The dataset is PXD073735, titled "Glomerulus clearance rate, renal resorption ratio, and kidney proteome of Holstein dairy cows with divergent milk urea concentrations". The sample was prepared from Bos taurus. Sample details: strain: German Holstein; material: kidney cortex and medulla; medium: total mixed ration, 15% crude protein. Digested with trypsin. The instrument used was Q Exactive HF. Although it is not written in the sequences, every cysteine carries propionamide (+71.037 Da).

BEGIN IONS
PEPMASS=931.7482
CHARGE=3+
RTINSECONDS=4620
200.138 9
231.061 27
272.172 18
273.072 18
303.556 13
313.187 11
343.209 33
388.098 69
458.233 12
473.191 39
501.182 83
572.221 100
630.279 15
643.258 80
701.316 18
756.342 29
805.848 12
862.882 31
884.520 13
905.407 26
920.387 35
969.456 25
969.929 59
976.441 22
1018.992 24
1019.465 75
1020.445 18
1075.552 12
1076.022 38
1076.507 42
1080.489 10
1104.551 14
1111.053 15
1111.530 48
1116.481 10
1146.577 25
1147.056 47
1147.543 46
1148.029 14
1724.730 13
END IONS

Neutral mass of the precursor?
2792.223 Da = 3 × (m/z − 1.00728).

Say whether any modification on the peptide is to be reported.
Yes. To be listed: acetylation on the N-terminus.

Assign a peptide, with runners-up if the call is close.
1) [Acetyl]-DDDIAALVVDNGSGMCKAGFAGDDAPR [90%]

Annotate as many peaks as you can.
572.221 b(5), 501.182 b(4), 643.258 b(6), 1019.465 y(20)^2, 388.098 b(3), 969.929 y(19)^2, 1111.530 y(22)^2, 1147.056 y(23)^2, 473.191 a(4), 1076.022 y(21)^2, 920.387 y(18)^2, 343.209 y(3), 862.882 y(17)^2, 756.342 b(7), 231.061 internal-DD, 905.407 y(9), 976.441 y(10), 273.072 b(2), 272.172 y(2), 701.316 y(7), 630.279 y(6), 1104.551 y(11), 1724.730 y(17), 805.848 y(16)^2, 458.233 y(4), 200.138 internal-KA